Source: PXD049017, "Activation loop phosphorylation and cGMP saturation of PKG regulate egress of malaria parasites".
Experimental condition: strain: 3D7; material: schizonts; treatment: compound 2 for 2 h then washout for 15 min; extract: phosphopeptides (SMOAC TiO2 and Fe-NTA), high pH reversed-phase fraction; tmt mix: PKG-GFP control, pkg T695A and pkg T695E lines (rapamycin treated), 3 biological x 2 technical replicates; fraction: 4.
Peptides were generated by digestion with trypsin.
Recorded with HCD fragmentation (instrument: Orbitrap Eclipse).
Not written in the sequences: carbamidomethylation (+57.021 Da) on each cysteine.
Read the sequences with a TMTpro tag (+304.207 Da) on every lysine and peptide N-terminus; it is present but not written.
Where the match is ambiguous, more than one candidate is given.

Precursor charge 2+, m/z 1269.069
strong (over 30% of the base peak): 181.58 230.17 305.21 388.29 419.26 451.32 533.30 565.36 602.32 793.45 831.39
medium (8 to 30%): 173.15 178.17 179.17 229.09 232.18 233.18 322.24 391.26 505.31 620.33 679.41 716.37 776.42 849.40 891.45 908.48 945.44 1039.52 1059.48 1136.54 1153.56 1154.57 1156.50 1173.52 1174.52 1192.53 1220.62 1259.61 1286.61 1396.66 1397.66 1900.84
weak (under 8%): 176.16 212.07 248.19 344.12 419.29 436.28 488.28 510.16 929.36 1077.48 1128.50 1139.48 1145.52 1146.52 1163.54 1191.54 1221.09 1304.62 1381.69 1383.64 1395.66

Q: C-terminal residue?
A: The residue is lysine (K).

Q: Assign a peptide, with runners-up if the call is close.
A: NNS(+79.97)NDNNNINMDNNNK (prob. 99%)

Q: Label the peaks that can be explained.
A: int(NN) at 229.09, intact tag at 305.21, int(NDN) at 344.12, a(1)+ at 391.26, b(1)+ at 419.26, y(1)+ at 451.32, a(2)+ at 505.31, b(2)+ at 533.30, y(2)+ at 565.36, b(3)-H3PO4+ at 602.32, y(3)+ at 679.41, b(4)-H3PO4+ at 716.37, y(4)-NH3+ at 776.42, y(4)+ at 793.45, b(5)-H3PO4+ at 831.39, y(5)-NH3+ at 891.45, y(5)+ at 908.48, b(5)+ at 929.36, b(6)-H3PO4+ at 945.44, y(6)+ at 1039.52, b(7)-H3PO4+ at 1059.48, y(7)-NH3+ at 1136.54, y(7)+ at 1153.56, b(8)-H3PO4+ at 1173.52, b(8)-H3PO4+ M+1 at 1174.52, b(9)-H3PO4+ at 1286.61

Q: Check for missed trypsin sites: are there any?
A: There are none.

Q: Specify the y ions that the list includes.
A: y1, y2, y3, y4, y5, y6 and y7.

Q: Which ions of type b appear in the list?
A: b1, b2 and b5.